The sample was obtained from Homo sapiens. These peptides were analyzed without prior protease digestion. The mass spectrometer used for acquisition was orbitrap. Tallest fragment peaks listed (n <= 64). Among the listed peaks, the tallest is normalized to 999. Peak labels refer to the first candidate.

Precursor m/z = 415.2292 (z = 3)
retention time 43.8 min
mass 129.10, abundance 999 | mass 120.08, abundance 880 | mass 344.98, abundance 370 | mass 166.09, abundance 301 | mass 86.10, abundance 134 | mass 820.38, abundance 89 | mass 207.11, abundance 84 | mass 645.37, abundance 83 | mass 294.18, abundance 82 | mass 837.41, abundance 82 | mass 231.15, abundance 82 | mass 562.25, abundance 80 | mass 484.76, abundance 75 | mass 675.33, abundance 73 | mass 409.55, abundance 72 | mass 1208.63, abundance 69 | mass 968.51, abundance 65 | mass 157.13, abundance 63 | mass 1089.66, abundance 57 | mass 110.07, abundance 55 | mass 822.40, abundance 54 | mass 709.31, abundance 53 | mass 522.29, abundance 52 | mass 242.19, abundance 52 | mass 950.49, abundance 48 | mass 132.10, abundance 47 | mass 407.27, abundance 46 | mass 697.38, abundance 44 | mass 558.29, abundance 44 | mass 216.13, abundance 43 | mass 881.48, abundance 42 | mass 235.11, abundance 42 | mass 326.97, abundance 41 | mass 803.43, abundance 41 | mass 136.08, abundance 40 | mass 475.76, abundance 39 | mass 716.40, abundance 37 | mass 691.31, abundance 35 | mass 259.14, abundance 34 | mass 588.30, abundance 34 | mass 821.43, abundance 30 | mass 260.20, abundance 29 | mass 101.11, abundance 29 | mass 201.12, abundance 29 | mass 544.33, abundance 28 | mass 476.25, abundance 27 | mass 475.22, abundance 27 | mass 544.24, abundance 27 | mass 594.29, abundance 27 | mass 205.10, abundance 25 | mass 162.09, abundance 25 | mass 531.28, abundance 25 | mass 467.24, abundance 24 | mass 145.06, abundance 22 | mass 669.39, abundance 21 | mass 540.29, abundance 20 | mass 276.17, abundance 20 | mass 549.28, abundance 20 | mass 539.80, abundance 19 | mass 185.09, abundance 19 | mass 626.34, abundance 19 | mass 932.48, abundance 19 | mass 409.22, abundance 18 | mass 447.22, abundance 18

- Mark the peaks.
  120.08 Imm-F; 166.09 y_1; 86.10 Imm-L/I; 820.38 b_8-NH3; 207.11 int(FS-CO); 294.18 y_2; 837.41 b_8; 484.76 y_9^2; 409.55 prec-NH3^3; 968.51 y_9; 522.29 y_4; 242.19 int(LK); 950.49 b_9; 407.27 y_3; 558.29 y_10^2; 216.13 int(SK); 881.48 y_8; 235.11 int(FS); 475.76 b_9^2; 259.14 b_2-NH3; 101.11 a_1; 476.25 y_9-NH3^2; 594.29 b_6; 531.28 b_10-NH3^2; 467.24 b_9-NH3^2; 145.06 int(SG); 276.17 b_2; 549.28 y_10-H2O^2; 539.80 b_10^2; 932.48 b_9-H2O

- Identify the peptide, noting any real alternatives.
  {"KFSGSSKDLKF": "99%"}

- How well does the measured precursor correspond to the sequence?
  The computed m/z is 415.2276; the error is therefore +4.0 ppm.

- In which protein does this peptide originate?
  SMC5-SMC6 complex localization factor protein 1 (SLF1, Q9BQI6), residues 269 to 279.

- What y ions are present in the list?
  y1, y2, y3, y4, y8, y9 and y10.